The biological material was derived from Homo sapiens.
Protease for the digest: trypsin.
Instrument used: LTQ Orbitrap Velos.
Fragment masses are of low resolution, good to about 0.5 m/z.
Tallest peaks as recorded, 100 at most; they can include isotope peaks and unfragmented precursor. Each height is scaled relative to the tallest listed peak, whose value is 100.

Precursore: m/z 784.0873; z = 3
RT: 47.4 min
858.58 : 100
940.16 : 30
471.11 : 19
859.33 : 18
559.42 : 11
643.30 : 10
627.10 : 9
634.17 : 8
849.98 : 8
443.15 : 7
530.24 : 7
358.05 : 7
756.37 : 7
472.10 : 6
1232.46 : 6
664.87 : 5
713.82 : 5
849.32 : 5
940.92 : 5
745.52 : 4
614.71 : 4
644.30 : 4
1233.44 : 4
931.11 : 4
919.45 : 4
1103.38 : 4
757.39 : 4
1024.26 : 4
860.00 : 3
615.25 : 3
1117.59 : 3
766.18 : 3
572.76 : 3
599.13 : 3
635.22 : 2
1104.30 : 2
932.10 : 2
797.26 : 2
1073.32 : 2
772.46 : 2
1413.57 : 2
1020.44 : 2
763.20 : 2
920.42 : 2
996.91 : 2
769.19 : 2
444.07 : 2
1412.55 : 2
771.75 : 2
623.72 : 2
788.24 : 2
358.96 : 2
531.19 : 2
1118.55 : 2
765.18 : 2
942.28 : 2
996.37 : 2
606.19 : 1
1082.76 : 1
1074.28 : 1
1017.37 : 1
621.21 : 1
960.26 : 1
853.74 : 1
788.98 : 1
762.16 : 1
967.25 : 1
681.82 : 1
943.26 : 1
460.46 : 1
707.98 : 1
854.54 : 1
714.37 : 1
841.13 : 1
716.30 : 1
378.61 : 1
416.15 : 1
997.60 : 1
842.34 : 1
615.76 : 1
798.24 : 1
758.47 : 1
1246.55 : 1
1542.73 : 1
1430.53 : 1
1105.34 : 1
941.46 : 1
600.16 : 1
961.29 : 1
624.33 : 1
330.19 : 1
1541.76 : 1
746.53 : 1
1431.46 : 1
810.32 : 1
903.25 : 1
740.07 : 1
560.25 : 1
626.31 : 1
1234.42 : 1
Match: LLKDTLSAYISADDISILNER
Confidence: uncertain, 60%
Competing matches: something else (uncertain, 40%)
Measured neutral mass: 2349.240 Da
Explained peaks:
mz,ion
559.42,b_10^2
627.10,y_5-17
1232.46,y_11
1233.44,y_11 iso1
1024.26,b_19^2